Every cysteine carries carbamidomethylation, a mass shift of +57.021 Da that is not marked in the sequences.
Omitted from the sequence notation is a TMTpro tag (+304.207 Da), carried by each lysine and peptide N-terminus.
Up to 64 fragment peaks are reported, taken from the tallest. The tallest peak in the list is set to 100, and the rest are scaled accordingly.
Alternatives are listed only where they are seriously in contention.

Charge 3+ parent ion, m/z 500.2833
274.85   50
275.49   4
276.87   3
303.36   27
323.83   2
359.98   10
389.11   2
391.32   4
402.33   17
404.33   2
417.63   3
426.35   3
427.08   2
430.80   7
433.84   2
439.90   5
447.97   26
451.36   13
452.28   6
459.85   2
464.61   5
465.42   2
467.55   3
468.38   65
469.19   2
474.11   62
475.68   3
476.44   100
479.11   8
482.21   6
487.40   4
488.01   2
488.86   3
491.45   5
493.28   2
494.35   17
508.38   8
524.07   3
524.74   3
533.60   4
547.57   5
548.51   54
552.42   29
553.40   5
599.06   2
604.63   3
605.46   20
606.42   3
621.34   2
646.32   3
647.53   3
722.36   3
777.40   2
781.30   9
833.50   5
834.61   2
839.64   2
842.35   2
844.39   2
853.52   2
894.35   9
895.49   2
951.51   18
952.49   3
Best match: VCGCLGPK (prob. 99%)
Chemical formula: C52[13C]14H113N13[15N]4O17S2; Explained intensity: 64%; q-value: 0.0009; From protein: Programmed cell death protein 2 (PDCD2, Q16342); Position in protein: 137-144; Organism: Homo sapiens; Order taken from the database: V1-C2
Fragment assignments:
274.85   50 = y2²⁺
275.49   4 = none
276.87   3 = none
303.36   27 = y3²⁺
323.83   2 = none
359.98   10 = y4²⁺
389.11   2 = none
391.32   4 = b4²⁺
402.33   17 = none
404.33   2 = none
417.63   3 = none
426.35   3 = none
427.08   2 = none
430.80   7 = none
433.84   2 = none
439.90   5 = y5²⁺
447.97   26 = b5²⁺
451.36   13 = y1
452.28   6 = none
459.85   2 = none
464.61   5 = none
465.42   2 = none
467.55   3 = none
468.38   65 = y6²⁺
469.19   2 = none
474.11   62 = none
475.68   3 = none
476.44   100 = b6²⁺
479.11   8 = none
482.21   6 = none
487.40   4 = none
488.01   2 = none
488.86   3 = none
491.45   5 = none
493.28   2 = none
494.35   17 = parent-H2O³⁺
508.38   8 = none
524.07   3 = none
524.74   3 = none
533.60   4 = none
547.57   5 = none
548.51   54 = y2 or y7²⁺
552.42   29 = none
553.40   5 = none
599.06   2 = none
604.63   3 = none
605.46   20 = y3
606.42   3 = y3 13C
621.34   2 = none
646.32   3 = none
647.53   3 = none
722.36   3 = none
777.40   2 = none
781.30   9 = b4
833.50   5 = none
834.61   2 = none
839.64   2 = none
842.35   2 = none
844.39   2 = none
853.52   2 = none
894.35   9 = b5
895.49   2 = b5 13C
951.51   18 = b6
952.49   3 = b6 13C

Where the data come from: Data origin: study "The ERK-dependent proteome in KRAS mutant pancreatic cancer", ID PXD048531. The material is from Homo sapiens. Recorded for this sample: material: cultured cells; health: pancreatic ductal adenocarcinoma (KRAS mutant); extract: total peptides (global proteome); multiplexed conditions: SCH772984 1 uM vs vehicle (DMSO), 1 h and 24 h; fraction: 15. The proteins underwent trypsin digestion. Spectra from Orbitrap Fusion Lumos, fragmentation method CID. Fragment masses are of low resolution, good to about 0.5 m/z.